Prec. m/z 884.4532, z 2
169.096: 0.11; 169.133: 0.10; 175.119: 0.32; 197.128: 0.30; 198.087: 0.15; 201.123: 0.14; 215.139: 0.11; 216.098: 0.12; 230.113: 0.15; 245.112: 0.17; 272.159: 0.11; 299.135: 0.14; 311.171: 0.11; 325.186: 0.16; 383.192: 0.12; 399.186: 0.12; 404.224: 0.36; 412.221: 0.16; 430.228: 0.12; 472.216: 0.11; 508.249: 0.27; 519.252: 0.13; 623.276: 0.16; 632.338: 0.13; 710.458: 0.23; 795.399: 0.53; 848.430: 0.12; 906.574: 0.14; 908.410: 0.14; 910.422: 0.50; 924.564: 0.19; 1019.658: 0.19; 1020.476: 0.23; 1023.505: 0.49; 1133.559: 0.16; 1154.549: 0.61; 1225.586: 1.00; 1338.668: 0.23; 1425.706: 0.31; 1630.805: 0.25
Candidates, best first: {"LTQSLAMLDYLDQTR": 0.99}
Formula: C76H126N20O26S
Intensity explained: 67%
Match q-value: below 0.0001
Protein match: Maleylacetoacetate isomerase (hmgC, Q5LVM1)
Location: 65-79
Precursor neutral mass: 1766.892 Da
Residues the ladder does not order: L1-T2, Q13-T14
Ions assigned: 175.119 (y1), 197.128 (b2-H2O), 198.087 (internal QS-H2O), 201.123 (internal SL), 215.139 (b2), 216.098 (internal QS), 230.113 (internal TQ), 272.159 (internal SLA), 325.186 (b3-H2O), 404.224 (y3), 412.221 (b4-H2O), 430.228 (b4), 519.252 (y4), 632.338 (y5), 795.399 (y6), 910.422 (y7), 1023.505 (y8), 1154.549 (y9), 1225.586 (y10), 1338.668 (y11), 1425.706 (y12)
Apparently also in the isolation window: KVAIAAGVPVIPATEVLGDDMDAIRK (3+), giving 710.458 (b8), 848.430 (y7), 906.574 (b10), 1019.658 (b11), 1020.476 (y9), 1133.559 (y10), 1630.805 (y15)

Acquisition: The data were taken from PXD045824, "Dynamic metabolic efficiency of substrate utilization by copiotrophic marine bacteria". Species listed for the study: Alteromonas macleodii and Ruegeria pomeroyi DSS-3. The sample: strain: DSS-3; material: cells; medium: acetate. Digestion was done with trypsin. Spectrometer: Orbitrap Fusion.